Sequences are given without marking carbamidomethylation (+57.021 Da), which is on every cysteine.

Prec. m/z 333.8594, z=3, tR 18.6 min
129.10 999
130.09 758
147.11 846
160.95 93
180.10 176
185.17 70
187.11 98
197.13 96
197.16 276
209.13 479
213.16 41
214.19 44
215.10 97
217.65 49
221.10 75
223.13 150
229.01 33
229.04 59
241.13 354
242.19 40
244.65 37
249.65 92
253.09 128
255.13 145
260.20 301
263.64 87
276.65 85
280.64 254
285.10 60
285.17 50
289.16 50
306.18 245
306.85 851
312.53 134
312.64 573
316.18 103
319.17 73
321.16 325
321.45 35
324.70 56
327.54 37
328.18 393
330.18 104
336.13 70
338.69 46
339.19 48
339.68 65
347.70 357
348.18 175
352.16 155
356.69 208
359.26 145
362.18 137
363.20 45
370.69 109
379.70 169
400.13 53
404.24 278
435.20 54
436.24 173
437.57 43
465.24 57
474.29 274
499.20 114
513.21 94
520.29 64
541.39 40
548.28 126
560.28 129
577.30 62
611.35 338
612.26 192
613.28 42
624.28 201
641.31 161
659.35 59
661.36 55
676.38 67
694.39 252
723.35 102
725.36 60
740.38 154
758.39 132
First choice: KIM(+15.99)HDVIK
Certainty: very high
Modifications: oxidation on M3
Elemental formula: C44H78N12O12S
Calculated monoisotopic mass: 998.5583 Da
Backbone bonds with an ion: 7 of 7
Protein: Syntaxin-binding protein 1 (STXBP1, P61764)
Neutral mass: 998.556 Da
Order not fixed by the main ion series: none
Marked peaks: 147.11 = y1+; 260.20 = y2+; 359.26 = y3+; 474.29 = y4+; 611.35 = y5+; 306.18 = y5++; 758.39 = y6+; 379.70 = y6++; 436.24 = y7++; 242.19 = b2+; 263.64 = b4++; 641.31 = b5+; 321.16 = b5++; 740.38 = b6+; 370.69 = b6++; 129.10 = y1-H2O+; 130.09 = y1-NH3+; 694.39 = y6-CH4SO+; 347.70 = y6-CH4SO++; 404.24 = y7-CH4SO++; 255.13 = b4-NH3++; 624.28 = b5-NH3+; 312.64 = b5-NH3++; 723.35 = b6-NH3+; 362.18 = b6-NH3++; 214.19 = a2+; 312.53 = prec-CH4SO+++; 328.18 = prec-NH3+++; 185.17 = VI-CO internal; 187.11 = DV-CO internal; 213.16 = VI internal; 215.10 = DV internal; 253.09 = HD internal; 285.10 = M(+15.99)H internal; 352.16 = HDV internal; 400.13 = M(+15.99)HD internal; 465.24 = HDVI internal; 499.20 = M(+15.99)HDV internal; 513.21 = IM(+15.99)HD internal

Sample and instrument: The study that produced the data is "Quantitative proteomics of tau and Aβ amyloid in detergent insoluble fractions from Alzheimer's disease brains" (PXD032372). Sample organism: Homo sapiens. Recorded for this sample: material: frontal cortex; clinical group: Alzheimer's disease. Protein digestion was performed with Lys-N. Spectra were recorded on Orbitrap Eclipse using HCD fragmentation.